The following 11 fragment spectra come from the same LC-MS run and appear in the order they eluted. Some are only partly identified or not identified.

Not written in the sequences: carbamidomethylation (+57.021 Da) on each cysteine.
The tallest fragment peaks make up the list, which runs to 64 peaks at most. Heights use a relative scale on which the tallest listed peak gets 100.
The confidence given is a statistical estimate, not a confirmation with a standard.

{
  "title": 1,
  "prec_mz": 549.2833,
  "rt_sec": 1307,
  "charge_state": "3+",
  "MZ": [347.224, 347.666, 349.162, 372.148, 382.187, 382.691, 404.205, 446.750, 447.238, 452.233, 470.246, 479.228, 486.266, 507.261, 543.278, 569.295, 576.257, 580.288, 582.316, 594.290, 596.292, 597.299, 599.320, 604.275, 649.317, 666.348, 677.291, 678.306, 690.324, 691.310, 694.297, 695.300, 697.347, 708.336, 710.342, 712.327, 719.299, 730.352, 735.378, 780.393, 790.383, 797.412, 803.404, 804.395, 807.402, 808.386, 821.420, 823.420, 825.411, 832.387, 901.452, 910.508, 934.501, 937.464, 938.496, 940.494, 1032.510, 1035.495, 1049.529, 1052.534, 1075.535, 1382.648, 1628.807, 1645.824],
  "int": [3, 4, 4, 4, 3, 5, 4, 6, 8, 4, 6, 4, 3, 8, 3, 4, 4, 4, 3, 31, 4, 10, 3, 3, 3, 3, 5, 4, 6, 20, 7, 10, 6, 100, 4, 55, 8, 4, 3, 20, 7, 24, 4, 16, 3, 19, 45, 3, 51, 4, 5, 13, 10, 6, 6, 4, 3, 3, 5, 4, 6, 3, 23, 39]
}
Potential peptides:
#1 QKET(-h2o)QDLLNSCTVK (confidence 55%)
#2 QKE(-h2o)TQDLLNSCTVK (confidence 30%)
Observed mass: 1644.828 Da
Interpreted peaks (best match): y4 = 507.261, y5 +S = 594.290, y6 +N = 708.336, y7 +L = 821.420, y8 +L = 934.501, y9 +D = 1049.529, b5 = 597.299, b6 +D = 712.327, b7 +L = 825.411, b8 +L = 938.496, b9 +N = 1052.534, y6-H2O = 690.324, y6-NH3 = 691.310, y7-H2O = 803.404, y7-NH3 = 804.395, y9-NH3 = 1032.510, y10-H2O^2 = 580.288, b6-NH3 = 695.300, b6-H2O^2 = 347.666, b7-H2O = 807.402, b7-NH3 = 808.386, b7-H2O^2 = 404.205, b12-H2O = 1382.648, a7 = 797.412, precursor-H2O^3 = 543.278, precursor^2 = 823.420, precursor = 1645.824

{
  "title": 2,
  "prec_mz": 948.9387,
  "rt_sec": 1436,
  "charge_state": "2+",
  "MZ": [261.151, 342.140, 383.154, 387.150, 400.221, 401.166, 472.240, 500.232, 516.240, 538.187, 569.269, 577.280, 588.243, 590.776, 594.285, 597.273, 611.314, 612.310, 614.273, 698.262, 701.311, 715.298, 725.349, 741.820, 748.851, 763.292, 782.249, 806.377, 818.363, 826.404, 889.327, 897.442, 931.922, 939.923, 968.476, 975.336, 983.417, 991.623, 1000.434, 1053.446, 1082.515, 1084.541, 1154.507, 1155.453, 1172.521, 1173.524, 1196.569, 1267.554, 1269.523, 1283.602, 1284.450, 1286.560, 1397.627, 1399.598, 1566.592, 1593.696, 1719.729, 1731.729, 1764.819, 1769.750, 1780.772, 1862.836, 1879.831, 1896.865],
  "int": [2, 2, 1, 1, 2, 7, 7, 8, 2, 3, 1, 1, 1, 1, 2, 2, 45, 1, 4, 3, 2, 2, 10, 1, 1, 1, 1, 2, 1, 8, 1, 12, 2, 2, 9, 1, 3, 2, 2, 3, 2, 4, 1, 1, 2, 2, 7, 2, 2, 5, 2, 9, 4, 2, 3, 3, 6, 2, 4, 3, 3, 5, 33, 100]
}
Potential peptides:
#1 DGLDVNSNNAATNPNGVN(-nh3)K (confidence 45%)
#2 DGLDVNSNNAATNPN(-nh3)GVNK (confidence 20%)
Observed mass: 1895.863 Da
Interpreted peaks (best match): y4 = 400.221, y6 +PN = 611.314, y7 +N = 725.349, y8 +T = 826.404, y9 +A = 897.442, y10 +A = 968.476, y11 +N = 1082.515, y12 +N = 1196.569, y13 +S = 1283.602, y14 +N = 1397.627, y15^2 +V = 748.851, y16^2 +D = 806.377, b4 = 401.166, b5 +V = 500.232, b6 +N = 614.273, b7 +S = 701.311, b10 +NNA = 1000.434, b12 +AT = 1172.521, b13 +N = 1286.560, y6-NH3 = 594.285, y16-H2O = 1593.696, y18-NH3 = 1764.819, b4-H2O = 383.154, b10-NH3 = 983.417, b11-H2O = 1053.446, b12-H2O = 1154.507, b13-NH3 = 1269.523, a5 = 472.240, precursor-H2O^2 = 939.923, precursor = 1896.865, b12+i = 1173.524

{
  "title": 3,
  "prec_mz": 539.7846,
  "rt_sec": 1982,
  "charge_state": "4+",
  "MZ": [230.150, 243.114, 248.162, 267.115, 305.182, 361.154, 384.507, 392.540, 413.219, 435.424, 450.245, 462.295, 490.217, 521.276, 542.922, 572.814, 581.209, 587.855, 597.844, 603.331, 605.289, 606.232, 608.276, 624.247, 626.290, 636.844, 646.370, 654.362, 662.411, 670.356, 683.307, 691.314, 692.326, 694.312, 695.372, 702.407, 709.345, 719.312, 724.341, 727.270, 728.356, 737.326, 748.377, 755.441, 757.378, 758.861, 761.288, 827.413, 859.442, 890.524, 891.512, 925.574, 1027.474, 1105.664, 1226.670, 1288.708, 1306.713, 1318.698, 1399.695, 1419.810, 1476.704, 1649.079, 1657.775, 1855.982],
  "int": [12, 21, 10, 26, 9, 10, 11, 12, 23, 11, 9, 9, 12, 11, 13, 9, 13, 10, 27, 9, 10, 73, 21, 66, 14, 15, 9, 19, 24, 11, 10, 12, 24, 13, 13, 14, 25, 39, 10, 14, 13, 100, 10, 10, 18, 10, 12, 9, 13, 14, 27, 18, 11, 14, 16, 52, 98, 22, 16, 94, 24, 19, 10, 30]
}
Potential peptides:
#1 Q(deam)HNQDLINSSKDLTVLTTK (confidence 95%)
Formula: C91H154N26O34
Observed mass: 2155.109 Da
Interpreted peaks: y2 +TK = 248.162, y4 +LT = 462.295, y6 +TV = 662.411, y8 +DL = 890.524, y10 +SK = 1105.664, y12 +NS = 1306.713, y13 +I = 1419.810, b5 = 624.247, b6 +L = 737.326, y2-H2O = 230.150, y12-H2O = 1288.708, b5-H2O = 606.232, b6-H2O = 719.312, b13-H2O = 1476.704

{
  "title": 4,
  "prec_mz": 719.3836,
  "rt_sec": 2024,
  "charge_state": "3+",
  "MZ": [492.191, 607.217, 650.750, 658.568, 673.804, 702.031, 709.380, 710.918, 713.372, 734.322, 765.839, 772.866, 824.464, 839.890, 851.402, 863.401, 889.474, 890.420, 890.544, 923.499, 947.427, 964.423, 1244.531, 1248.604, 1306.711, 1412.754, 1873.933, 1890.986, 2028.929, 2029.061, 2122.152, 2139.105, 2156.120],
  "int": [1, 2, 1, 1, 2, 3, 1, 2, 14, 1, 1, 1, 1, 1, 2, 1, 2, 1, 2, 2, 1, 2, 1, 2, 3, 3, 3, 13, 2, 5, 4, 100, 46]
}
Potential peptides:
#1 QHN(deam)QDLINSSKDLTVLTTK (confidence 25%)
#2 QHNQ(deam)DLINSSKDLTVLTTK (confidence 15%)
#3 QHNQDLINSSKDLTVLTTK isolated at M+1 (confidence 15%)
Observed mass: 2155.129 Da
Interpreted peaks (best match): y12 = 1306.711, y15^2 +DLI = 824.464, y17 +N(deam)Q = 1890.986, b4-NH3 = 492.191, b5-NH3 = 607.217, b8-NH3 = 947.427, b11-H2O = 1248.604, precursor-H2O^3 = 713.372, precursor = 2156.120

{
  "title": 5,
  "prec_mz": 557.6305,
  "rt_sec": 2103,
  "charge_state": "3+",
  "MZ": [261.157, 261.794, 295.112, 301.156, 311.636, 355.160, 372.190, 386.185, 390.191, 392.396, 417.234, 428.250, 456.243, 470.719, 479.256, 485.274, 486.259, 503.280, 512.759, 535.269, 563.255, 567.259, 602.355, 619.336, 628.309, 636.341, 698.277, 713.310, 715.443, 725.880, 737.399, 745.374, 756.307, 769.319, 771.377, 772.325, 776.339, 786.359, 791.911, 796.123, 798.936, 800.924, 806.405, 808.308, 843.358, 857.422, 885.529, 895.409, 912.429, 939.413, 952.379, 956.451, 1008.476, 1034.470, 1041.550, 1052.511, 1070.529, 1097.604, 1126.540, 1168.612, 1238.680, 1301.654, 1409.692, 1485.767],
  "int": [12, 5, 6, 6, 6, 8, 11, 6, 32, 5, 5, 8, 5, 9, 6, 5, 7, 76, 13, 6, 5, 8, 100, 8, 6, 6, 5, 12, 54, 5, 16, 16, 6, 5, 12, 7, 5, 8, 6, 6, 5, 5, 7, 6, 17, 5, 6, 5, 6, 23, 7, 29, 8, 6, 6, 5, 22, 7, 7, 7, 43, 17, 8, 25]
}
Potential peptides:
#1 ANFTGT(-h2o)PDGLIVIENK (confidence 50%)
#2 ANFT(-h2o)GTPDGLIVIENK (confidence 25%)
#3 ANFTGTPD(-h2o)GLIVIENK (confidence 10%)
Observed mass: 1669.870 Da
Interpreted peaks (best match): y2 +NK = 261.157, y3 +E = 390.191, y4 +I = 503.280, y5 +V = 602.355, y6 +I = 715.443, y8 +GL = 885.529, y10 +PD = 1097.604, y12^2 +GT(-h2o) = 619.336, y14 +FT = 1485.767, b9 = 843.358, b10 +L = 956.451, b12 +IV = 1168.612, y3-H2O = 372.190, y4-H2O = 485.274, y4-NH3 = 486.259, y15-NH3^2 = 791.911, b8-NH3 = 769.319, b10-NH3 = 939.413, b11-NH3 = 1052.511, internal VIEN = 456.243

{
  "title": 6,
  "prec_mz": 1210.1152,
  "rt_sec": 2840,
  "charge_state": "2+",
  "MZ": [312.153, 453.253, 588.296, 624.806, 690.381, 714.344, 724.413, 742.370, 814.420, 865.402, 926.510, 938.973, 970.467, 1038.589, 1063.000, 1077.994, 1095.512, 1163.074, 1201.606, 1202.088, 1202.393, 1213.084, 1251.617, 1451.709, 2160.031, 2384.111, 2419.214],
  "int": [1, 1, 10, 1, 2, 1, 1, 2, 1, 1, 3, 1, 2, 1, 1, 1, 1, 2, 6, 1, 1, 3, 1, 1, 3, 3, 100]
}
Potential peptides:
#1 NTLVN(deam)GGGVILEGVYADGTPNTTR (confidence 40%)
#2 N(deam)TLVNGGGVILEGVYADGTPNTTR (confidence 15%)
Observed mass: 2418.216 Da
Interpreted peaks (best match): y10 = 1095.512, y12 +GV = 1251.617, y19^2 = 938.973, b8 = 714.344, b10 +VI = 926.510, b3-NH3 = 312.153, precursor-NH3^2 = 1201.606, precursor = 2419.214

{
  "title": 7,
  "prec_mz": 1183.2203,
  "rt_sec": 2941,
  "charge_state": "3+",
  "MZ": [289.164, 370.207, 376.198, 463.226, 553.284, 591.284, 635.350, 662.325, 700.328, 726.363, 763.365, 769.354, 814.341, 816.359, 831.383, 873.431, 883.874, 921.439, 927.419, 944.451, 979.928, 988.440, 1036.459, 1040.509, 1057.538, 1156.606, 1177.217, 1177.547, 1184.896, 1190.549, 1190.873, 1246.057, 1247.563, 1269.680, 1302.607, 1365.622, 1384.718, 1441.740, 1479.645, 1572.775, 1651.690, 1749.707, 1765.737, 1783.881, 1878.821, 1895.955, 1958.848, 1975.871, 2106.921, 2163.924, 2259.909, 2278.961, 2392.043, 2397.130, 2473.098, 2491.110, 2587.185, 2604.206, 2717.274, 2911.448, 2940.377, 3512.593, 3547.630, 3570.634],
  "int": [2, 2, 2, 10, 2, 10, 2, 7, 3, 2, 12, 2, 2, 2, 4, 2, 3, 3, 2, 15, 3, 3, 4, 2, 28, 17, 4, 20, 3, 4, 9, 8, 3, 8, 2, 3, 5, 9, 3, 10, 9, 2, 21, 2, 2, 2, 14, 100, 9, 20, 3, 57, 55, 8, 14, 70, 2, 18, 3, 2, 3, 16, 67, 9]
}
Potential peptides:
#1 AIGQSNEMLIVIDGMPINN(deam)GNNTNDGTTAQSSGGR (confidence 95%)
Formula: C142H235N45O57S2
Observed mass: 3546.639 Da
Interpreted peaks: y3 +GGR = 289.164, y4 +S = 376.198, y5 +S = 463.226, y6 +Q = 591.284, y7 +A = 662.325, y8 +T = 763.365, y10 +GT = 921.439, y11 +D = 1036.459, y15 = 1479.645, y17 +N(deam)G = 1651.690, y18 +N = 1765.737, y19 +I = 1878.821, y20 +P = 1975.871, y20^2 = 988.440, y21 +M = 2106.921, y22 +G = 2163.924, y23 +D = 2278.961, y24 +I = 2392.043, y25 +V = 2491.110, y25^2 = 1246.057, y26 +I = 2604.206, y26^2 = 1302.607, y27 +L = 2717.274, b4 = 370.207, b7 +SNE = 700.328, b9 +ML = 944.451, b10 +I = 1057.538, b11 +V = 1156.606, b12 +I = 1269.680, b13 +D = 1384.718, b14 +G = 1441.740, b15 +M = 1572.775, y20-NH3 = 1958.848, y20-NH3^2 = 979.928, y25-H2O = 2473.098, y26-NH3 = 2587.185, b8-NH3 = 814.341, b9-NH3 = 927.419, b10-NH3 = 1040.509, precursor-H2O^3 = 1177.217, precursor-NH3^3 = 1177.547, precursor = 3547.630

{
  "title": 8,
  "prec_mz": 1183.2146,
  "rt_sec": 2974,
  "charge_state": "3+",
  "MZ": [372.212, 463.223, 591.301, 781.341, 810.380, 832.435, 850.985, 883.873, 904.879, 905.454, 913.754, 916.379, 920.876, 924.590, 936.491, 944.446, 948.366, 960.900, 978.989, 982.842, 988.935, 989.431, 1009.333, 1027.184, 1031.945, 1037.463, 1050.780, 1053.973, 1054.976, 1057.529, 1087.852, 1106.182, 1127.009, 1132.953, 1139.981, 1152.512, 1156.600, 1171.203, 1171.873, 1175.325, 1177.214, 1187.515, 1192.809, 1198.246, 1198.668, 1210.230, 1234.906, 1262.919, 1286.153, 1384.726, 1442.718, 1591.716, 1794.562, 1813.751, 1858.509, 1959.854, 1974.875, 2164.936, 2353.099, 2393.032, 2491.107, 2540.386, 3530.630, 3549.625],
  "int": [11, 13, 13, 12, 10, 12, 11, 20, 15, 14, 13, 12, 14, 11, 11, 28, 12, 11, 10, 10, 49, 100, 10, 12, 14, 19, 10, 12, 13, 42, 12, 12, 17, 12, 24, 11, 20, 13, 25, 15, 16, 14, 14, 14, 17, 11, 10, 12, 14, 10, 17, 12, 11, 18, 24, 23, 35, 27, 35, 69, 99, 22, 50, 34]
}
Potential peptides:
#1 AIGQSNEMLIVIDGMPINNGNNTNDGTTAQ(deam)SSGGR (confidence 30%)
#2 AIGQSNEMLIVIDGMPINN(deam)GNNTNDGTTAQSSGGR (confidence 15%)
Observed mass: 3546.622 Da
Interpreted peaks (best match): y5 = 463.223, y11 = 1037.463, y21^2 = 1053.973, y23^2 +DG = 1139.981, y25 +VI = 2491.107, b9 = 944.446, b10 +I = 1057.529, b11 +V = 1156.600, b13 +ID = 1384.726, y24-H2O^2 = 1187.515, precursor-H2O^3 = 1177.214

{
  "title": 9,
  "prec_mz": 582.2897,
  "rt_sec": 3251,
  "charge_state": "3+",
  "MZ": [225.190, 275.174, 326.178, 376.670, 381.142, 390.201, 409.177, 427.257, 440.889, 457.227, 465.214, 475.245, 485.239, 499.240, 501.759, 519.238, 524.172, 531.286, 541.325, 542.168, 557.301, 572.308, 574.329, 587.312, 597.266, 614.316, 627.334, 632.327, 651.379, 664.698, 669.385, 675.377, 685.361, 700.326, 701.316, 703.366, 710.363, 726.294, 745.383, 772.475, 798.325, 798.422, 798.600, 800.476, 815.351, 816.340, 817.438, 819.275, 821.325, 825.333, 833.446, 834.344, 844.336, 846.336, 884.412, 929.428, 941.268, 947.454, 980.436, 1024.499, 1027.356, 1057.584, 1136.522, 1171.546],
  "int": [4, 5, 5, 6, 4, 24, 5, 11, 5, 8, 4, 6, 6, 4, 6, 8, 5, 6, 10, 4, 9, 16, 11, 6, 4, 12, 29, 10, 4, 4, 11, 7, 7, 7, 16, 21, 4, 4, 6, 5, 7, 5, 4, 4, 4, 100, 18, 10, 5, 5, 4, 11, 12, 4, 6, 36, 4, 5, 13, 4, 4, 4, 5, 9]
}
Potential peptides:
#1 ALELFELIDEN(-nh3)EAAGK (confidence 70%)
Observed mass: 1743.847 Da
Interpreted peaks: y3 +AGK = 275.174, y5 +EA = 475.245, y7 +EN(-nh3) = 701.316, y8 +D = 816.340, y9 +I = 929.428, y9^2 = 465.214, y11 +EL = 1171.546, b4 = 427.257, b5 +F = 574.329, b6 +E = 703.366, y8-H2O = 798.325, y10-H2O = 1024.499, b6-H2O = 685.361, a6 = 675.377, internal ELF = 390.201

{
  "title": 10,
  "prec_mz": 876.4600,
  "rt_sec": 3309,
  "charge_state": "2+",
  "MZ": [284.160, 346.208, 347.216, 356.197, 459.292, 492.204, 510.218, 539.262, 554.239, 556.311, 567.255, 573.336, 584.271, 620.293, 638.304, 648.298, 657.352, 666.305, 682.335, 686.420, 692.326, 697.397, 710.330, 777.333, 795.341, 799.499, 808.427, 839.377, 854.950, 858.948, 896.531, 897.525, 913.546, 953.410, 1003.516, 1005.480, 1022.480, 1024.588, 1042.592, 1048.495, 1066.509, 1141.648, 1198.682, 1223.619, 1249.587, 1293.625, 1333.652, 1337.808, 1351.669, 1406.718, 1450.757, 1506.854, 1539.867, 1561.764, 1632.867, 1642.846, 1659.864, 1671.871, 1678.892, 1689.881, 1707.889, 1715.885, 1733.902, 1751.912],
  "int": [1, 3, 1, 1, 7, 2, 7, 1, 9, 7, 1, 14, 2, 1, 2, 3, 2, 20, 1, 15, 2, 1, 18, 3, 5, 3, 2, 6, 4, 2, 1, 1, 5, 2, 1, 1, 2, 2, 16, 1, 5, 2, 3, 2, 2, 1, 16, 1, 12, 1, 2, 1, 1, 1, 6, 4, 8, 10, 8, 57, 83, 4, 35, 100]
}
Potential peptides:
#1 TSLVEGVENILNLQAK plus an aluminium ion in place of three protons (+23.958 Da), site not determined (confidence 90%)
Observed mass: 1750.905 Da
Interpreted peaks: y3 +QAK = 346.208, y4 +L = 459.292, y5 +N = 573.336, y6 +L = 686.420, y7 +I = 799.499, y8 +N = 913.546, y9 +E = 1042.592, y10 +V = 1141.648, y11 +G = 1198.682, y12 +E(al) = 1351.669, y13 +V = 1450.757, b5 = 554.239, b7 +GV = 710.330, b8 +E = 839.377, b9 +N = 953.410, b10 +I = 1066.509, b12 +LN = 1293.625, b13 +L = 1406.718, y5-NH3 = 556.311, y8-NH3 = 896.531, y9-H2O = 1024.588, y12-H2O = 1333.652, y15-H2O = 1632.867, b3-H2O = 284.160, b7-H2O = 692.326, b10-H2O = 1048.495, a7 = 682.335, precursor = 1751.912

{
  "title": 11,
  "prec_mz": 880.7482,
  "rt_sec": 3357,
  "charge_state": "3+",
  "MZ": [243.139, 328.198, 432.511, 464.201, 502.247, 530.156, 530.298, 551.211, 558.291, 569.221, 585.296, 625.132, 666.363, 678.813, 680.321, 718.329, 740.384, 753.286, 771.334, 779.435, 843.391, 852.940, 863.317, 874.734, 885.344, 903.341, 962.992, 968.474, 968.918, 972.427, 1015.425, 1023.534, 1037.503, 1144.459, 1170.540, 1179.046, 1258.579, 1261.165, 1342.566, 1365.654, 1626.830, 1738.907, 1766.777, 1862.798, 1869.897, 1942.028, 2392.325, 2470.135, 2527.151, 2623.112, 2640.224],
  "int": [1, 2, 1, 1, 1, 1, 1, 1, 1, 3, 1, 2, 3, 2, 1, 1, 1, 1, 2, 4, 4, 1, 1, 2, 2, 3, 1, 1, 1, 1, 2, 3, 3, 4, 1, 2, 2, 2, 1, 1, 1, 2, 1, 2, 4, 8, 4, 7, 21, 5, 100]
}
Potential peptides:
#1 LGDN(-nh3)ADMAMIELVDFNELYNGGKK (confidence 35%)
Observed mass: 2639.223 Da
Interpreted peaks: y6 = 666.363, y7 +L = 779.435, y10^2 +FNE = 585.296, y15 = 1738.907, y22 = 2470.135, y23 +G = 2527.151, b6 = 569.221, b10 = 1015.425, b11 +E = 1144.459, y13-NH3^2 = 740.384, b6-H2O = 551.211, b8-H2O = 753.286, precursor = 2640.224

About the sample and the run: Sample origin: Flavobacterium johnsoniae. Digestion enzyme: trypsin. MS instrument: timsTOF Pro.